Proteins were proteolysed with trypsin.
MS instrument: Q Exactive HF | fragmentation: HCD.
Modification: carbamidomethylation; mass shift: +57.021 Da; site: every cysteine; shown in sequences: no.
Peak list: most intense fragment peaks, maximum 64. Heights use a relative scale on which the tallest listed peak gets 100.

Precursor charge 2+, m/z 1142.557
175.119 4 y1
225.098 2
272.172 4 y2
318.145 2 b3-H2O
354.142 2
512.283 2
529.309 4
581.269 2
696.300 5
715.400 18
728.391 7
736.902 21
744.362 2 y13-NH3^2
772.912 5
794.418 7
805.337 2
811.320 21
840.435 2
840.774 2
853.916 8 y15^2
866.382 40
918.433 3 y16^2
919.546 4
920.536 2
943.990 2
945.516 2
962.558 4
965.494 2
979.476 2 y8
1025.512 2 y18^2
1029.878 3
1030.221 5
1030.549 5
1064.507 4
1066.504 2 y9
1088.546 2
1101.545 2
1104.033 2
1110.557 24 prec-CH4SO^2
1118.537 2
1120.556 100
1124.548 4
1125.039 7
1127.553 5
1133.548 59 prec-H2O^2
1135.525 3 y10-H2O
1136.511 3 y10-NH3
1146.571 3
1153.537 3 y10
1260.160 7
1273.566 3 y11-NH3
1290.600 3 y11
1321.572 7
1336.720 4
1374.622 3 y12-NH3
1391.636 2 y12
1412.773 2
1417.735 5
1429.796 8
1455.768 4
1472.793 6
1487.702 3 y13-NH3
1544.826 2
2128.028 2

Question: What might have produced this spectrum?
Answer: FSTIETTLTHSSPM[Oxidation]SYGRPR
P(correct): 0.99
Could also be: none found